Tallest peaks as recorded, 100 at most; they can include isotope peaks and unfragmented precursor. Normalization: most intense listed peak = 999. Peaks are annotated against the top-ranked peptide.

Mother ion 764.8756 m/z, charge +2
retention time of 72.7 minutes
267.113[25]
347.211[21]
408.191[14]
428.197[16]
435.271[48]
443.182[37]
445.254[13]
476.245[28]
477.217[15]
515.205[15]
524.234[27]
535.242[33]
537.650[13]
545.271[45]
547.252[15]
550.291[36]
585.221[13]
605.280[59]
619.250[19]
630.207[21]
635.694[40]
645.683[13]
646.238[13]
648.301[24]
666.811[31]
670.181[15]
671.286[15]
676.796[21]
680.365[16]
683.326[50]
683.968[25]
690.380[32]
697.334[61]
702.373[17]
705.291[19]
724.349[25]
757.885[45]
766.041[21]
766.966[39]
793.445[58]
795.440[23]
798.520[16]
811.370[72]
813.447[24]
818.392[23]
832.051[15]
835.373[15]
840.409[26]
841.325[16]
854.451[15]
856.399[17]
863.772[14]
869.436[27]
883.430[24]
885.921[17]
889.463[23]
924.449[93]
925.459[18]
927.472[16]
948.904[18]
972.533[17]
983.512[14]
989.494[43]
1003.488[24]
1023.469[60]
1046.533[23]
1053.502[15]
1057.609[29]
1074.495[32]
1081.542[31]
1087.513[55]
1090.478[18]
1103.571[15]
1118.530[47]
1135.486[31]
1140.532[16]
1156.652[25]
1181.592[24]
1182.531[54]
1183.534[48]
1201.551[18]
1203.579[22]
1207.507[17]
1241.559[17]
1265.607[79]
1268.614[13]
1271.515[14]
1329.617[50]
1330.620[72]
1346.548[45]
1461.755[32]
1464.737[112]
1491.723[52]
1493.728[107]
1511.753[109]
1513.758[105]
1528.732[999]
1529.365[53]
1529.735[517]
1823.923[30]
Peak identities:
y3: 435.271
y4: 550.291
y5: 697.334
y6: 811.370
y7: 924.449
y8: 1053.502
y9: 1182.531
y10: 1329.617
b3: 347.211
b4: 476.245
b5: 605.280
y8-CH4SO: 989.494
y10-CH4SO: 1265.607
b7-NH3(2+): 408.191
precursor: 1528.732
y7 M+1: 925.459
y9 M+1: 1183.534
y10 M+1: 1330.620
precursor M+1: 1529.735
Interpretation: AKFEELNM[+15.9949]DLFR (90%)
Calculated monoisotopic mass: 1527.7392 Da; Mass error: -1.6 ppm; Explained intensity: 50%; Bond coverage: 8 of 11; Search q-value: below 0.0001; From protein: Endoplasmic reticulum chaperone BiP (HSPA5, P11021); Protein's organism: Homo sapiens; Precursor neutral mass: 1527.737 Da

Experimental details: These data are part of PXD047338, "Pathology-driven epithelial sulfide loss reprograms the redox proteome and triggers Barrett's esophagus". In terms of species, the sample is from Homo sapiens. The digest was prepared with trypsin. The instrument used was timsTOF Pro 2.